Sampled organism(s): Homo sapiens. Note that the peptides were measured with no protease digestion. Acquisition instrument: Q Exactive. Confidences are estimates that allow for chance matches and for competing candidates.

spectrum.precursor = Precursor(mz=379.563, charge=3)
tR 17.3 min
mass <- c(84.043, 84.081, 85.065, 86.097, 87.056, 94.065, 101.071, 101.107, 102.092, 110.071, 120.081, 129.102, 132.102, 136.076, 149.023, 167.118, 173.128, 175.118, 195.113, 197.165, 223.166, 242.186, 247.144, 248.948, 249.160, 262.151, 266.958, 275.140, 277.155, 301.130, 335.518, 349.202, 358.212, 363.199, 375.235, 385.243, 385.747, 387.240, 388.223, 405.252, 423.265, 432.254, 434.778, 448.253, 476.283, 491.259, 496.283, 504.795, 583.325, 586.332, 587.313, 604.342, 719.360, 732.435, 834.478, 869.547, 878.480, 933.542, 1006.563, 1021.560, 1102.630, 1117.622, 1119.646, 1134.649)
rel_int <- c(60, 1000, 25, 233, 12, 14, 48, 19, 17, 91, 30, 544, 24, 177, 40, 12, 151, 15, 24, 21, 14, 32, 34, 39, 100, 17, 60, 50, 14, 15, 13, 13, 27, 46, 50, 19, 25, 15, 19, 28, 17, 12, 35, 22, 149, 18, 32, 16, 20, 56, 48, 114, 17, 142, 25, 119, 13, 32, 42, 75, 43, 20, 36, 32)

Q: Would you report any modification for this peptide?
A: None.

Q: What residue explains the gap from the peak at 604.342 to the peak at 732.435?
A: A residue mass of 128.095, that of lysine (K), matches the observed gap of 128.093.

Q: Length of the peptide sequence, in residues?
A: A total of 9 residues.

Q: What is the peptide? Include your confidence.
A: KYLKQTSRI (99%)

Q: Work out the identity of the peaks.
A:
immonium Q-17 84.043
immonium K-17 84.081
immonium L/I 86.097
immonium Q 101.071
a(1) 101.107
y(1) 132.102
immonium Y 136.076
b(2)-17 275.140
y(3)-17 358.212
y(3) 375.235
b(3)-18 387.240
b(3)-17 388.223
b(3) 405.252
y(7)^2+ 423.265
y(4) 476.283
y(8)-17^2+ 496.283
y(8)^2+ 504.795
y(5)-18 586.332
y(5)-17 587.313
y(5) 604.342
y(6) 732.435

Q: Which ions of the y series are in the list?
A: y1, y3, y4, y5, y6, y7 and y8.